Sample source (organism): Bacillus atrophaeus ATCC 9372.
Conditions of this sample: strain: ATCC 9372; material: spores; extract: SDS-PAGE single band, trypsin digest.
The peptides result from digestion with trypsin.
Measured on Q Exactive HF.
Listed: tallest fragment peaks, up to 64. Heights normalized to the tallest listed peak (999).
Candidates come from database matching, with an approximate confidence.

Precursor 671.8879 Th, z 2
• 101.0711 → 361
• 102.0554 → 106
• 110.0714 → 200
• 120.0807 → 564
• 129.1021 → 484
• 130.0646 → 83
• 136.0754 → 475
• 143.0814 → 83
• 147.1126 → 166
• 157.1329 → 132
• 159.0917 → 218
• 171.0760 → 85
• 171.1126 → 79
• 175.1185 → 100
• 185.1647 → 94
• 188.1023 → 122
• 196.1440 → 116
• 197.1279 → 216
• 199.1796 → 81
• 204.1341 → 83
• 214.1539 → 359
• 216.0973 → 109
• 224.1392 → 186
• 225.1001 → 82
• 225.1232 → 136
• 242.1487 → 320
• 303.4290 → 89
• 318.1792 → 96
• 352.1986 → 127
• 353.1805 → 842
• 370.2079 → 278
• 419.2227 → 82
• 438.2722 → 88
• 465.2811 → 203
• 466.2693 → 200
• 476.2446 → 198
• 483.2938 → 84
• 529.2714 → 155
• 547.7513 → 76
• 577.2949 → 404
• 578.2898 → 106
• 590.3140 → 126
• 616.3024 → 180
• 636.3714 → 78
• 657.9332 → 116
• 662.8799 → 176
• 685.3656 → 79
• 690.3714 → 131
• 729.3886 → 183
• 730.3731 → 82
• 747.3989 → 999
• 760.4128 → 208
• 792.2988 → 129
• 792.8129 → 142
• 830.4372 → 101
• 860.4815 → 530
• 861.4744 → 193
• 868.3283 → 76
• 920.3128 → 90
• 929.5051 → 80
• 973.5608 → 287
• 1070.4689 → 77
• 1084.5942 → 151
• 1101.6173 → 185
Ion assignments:
ion	m/z
y1 +K	147.1126
y2 +G	204.1341
y3 +N	318.1792
y4 +T	419.2227
y5 +G	476.2446
y6 +T	577.2949
y7 +I	690.3714
y8 +G	747.3989
y9 +I	860.4815
y10 +L	973.5608
y11 +Q	1101.6173
b2 +QL	242.1487
b3 +Q	370.2079
b4 +L	483.2938
y1-18	129.1021
y8-18	729.3886
y8-17	730.3731
y11-17	1084.5942
b2-18	224.1392
b2-17	225.1232
b3-18	352.1986
b3-17	353.1805
b4-18	465.2811
b4-17	466.2693
b6-17	636.3714
a1	101.0711
a2	214.1539
prec-18(2+)	662.8799
int. IG	171.1126
int. TN-28	188.1023
int. TN	216.0973
Plausible peptides:
1. QLQLIGITGTNGK - confident
PTMs: none | Molecular formula: C58H103N17O19 | Error: -0.3 ppm | Matched intensity: 62% | Backbone bonds with an ion: 11 of 12 | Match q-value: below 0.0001 | Protein: UDP-N-acetylmuramoyl-L-alanyl-D-glutamate--2,6-diaminopimelate ligase (murE, A0ABN3Z842) | Order not shown by the fragments: Q1-L2